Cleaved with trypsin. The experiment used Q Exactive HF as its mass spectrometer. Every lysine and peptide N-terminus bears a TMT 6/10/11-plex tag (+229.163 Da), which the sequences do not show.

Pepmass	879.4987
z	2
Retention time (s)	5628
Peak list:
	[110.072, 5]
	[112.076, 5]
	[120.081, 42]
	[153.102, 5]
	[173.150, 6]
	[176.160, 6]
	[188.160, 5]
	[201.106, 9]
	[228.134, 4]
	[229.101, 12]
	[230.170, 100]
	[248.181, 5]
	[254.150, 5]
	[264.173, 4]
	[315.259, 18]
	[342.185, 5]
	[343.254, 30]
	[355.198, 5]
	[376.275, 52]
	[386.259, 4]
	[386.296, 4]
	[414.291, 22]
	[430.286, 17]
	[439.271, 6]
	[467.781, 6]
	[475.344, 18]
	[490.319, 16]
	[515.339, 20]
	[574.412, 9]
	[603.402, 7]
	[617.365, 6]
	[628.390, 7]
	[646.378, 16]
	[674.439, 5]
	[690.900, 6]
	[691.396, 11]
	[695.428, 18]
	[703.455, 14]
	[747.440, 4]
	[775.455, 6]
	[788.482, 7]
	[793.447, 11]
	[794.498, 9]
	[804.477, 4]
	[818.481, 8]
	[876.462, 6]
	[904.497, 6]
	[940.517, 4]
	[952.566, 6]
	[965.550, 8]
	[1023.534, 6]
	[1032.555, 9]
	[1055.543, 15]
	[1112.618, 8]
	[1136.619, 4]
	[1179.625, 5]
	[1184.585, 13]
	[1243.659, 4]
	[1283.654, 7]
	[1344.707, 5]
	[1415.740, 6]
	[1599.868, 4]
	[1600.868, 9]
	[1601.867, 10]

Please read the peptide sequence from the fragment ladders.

Precursor at m/z 879.4987 and 2+, hence neutral mass 1756.983 Da.

Stepping through the y ions from the C-terminus, beginning from water plus a proton (19.018):
y1 376.275: +357.257 = K(+229.16)
y2 475.344: +99.069 = V
y3 574.412: +99.068 = V
y4 703.455: +129.043 = E
y5 818.481: +115.026 = D
y6 965.550: +147.069 = F
y7 1112.618: +147.068 = F
y8 1243.659: +131.041 = M
y9 1344.707: +101.048 = T
y10 1415.740: +71.033 = A
From the last y ion to the intact peptide (MH+): 342.25 = L/I with the terminal +229.16

The b-ion series, read from the N-terminus, with a start of 1.007 (one proton):
b1 343.254: +342.247 = L/I with the terminal +229.16
b2 414.291: +71.037 = A
b3 515.339: +101.048 = T
b4 646.378: +131.039 = M
b5 793.447: +147.069 = F
b6 940.517: +147.070 = F
b7 1055.543: +115.026 = D
b8 1184.585: +129.042 = E
b9 1283.654: +99.069 = V
Delta mass, final b ion to full peptide (MH+ minus water): 456.33 = possibly K(+229.16) + V (order not shown)

Record: peptide LATMFFDEVVK, matched; mass 1756.984 Da, calculated. Note that the steps do not separate L from I.

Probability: 99%
Explained peaks: y_1 (376.275), y_2 (475.344), y_3 (574.412), y_4 (703.455), y_5 (818.481), y_6 (965.550), y_7 (1112.618), y_8 (1243.659), y_9 (1344.707), y_10 (1415.740), b_1 (343.254), b_2 (414.291), b_3 (515.339), b_4 (646.378), b_5 (793.447), b_6 (940.517), b_7 (1055.543), b_8 (1184.585), b_9 (1283.654), a_1 (315.259), a_2 (386.296), F immonium (120.081), whole tag (230.170)
Probably co-isolated: TVPPAVTGITFLSGGQSEEEASINLNAINK (4+, m/z 879.73): b_2 (430.286), y_2 (490.319), y_3 (603.402), y_4 (674.439), b_5 (695.428), y_5 (788.482), b_6 (794.498), b_8 (952.566)